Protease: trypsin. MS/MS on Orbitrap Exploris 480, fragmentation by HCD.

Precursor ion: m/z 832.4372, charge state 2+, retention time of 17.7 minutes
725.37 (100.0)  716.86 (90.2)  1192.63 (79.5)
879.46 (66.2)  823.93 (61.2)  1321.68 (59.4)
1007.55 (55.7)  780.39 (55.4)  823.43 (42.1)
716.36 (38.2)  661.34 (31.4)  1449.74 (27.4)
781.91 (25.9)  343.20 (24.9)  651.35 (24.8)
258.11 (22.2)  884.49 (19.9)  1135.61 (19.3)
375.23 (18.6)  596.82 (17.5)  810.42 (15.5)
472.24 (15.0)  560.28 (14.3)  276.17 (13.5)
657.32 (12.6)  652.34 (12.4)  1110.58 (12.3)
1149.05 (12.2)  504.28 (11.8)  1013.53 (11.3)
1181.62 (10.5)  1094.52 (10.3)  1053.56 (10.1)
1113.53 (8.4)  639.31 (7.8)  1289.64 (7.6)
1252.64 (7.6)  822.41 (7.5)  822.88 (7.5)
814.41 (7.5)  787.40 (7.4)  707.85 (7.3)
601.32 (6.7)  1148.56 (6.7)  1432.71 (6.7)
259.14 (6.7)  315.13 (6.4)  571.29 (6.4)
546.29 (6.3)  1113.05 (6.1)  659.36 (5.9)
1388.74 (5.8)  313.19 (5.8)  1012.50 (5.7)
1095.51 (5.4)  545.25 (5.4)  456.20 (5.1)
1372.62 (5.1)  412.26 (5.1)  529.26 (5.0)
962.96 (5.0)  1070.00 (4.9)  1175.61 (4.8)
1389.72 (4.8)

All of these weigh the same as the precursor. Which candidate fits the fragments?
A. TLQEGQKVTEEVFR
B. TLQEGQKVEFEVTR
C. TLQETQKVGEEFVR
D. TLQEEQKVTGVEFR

B, namely TLQEGQKVEFEVTR. The matched b and y ions number 17 for A, 22 for B, 10 for C and 9 for D.

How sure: 99%
Fragment matches:
  725.37 y12++
  716.86 y12-NH3++
  1192.63 y10+
  879.46 y7+
  823.93 precursor-NH3++
  1321.68 y11+
  1007.55 y8+
  780.39 y6+
  823.43 precursor-H2O++
  716.36 y12-H2O++
  661.34 y11++
  1449.74 y12+
  781.91 y13++
  343.20 b3+
  651.35 y5+
  258.11 int(QE)
  884.49 b8+
  1135.61 y9+
  375.23 y3+
  596.82 y10++
  472.24 b4+
  276.17 y2+
  657.32 b6+
  652.34 y11-H2O++
  504.28 y4+
  1013.53 b9+
  639.31 b6-H2O+
  1289.64 b11+
  1432.71 y12-NH3+
  259.14 y2-NH3+
  315.13 int(QEG)
  529.26 b5+
  1175.61 y10-NH3+